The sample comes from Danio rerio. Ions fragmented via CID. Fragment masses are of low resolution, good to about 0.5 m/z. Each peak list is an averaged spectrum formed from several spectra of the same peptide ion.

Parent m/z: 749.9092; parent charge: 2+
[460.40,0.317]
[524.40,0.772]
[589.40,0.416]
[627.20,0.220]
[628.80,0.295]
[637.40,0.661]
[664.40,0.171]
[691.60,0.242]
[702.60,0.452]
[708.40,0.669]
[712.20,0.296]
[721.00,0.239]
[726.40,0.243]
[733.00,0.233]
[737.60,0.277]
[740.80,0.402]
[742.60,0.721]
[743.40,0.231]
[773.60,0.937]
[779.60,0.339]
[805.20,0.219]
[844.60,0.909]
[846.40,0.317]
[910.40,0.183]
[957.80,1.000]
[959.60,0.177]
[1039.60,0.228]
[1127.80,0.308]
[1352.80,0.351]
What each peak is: 460.40 y_4; 589.40 y_5; 702.60 y_6; 773.60 y_7; 844.60 y_8; 957.80 y_9; 1127.80 y_11; 628.80 y_13(2+); 726.40 b_9; 1039.60 b_12; 1352.80 b_15; 524.40 b_7-18; 637.40 b_8-18; 779.60 b_10-18; 740.80 precursor-18(2+)
Call: GEGGAGLLAAIEEAIK - 0.99
PTMs: none | Formula: C65H111N17O23 | Backbone bonds with an ion: 9 of 15 | Residues whose order the peaks leave open: G1-G3, G4-A5, G6-L7, E13-I15